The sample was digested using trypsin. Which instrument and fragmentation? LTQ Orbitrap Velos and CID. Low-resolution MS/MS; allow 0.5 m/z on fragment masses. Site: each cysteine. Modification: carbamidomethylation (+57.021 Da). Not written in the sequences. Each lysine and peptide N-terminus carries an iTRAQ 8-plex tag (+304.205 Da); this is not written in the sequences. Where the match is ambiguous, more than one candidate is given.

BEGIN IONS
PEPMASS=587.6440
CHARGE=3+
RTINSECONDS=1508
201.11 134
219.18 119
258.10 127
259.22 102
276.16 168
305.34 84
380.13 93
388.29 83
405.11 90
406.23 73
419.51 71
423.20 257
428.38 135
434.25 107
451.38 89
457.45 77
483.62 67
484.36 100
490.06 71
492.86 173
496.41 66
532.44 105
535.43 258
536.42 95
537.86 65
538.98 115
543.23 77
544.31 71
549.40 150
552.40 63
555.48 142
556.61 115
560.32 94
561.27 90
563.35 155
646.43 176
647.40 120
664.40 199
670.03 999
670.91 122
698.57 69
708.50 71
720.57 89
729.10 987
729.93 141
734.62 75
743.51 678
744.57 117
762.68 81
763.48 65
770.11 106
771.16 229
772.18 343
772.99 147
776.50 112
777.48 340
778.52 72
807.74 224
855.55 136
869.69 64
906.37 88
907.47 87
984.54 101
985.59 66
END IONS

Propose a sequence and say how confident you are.
EETIEKM(+15.99)QE [99%]

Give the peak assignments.
m/z 276.16: y2
m/z 423.20: y3
m/z 428.38: y4(2+)
m/z 434.25: b1
m/z 492.86: y5(2+)
m/z 535.43: a2
m/z 549.40: y6(2+)
m/z 563.35: b2
m/z 664.40: b3 or y8(2+)
m/z 670.03: b6(2+)
m/z 734.62: b7-H2O(2+)
m/z 743.51: b7(2+)
m/z 777.48: b4
m/z 778.52: b4 iso1
m/z 807.74: b8(2+)
m/z 855.55: y4
m/z 984.54: y5
m/z 985.59: y5 iso1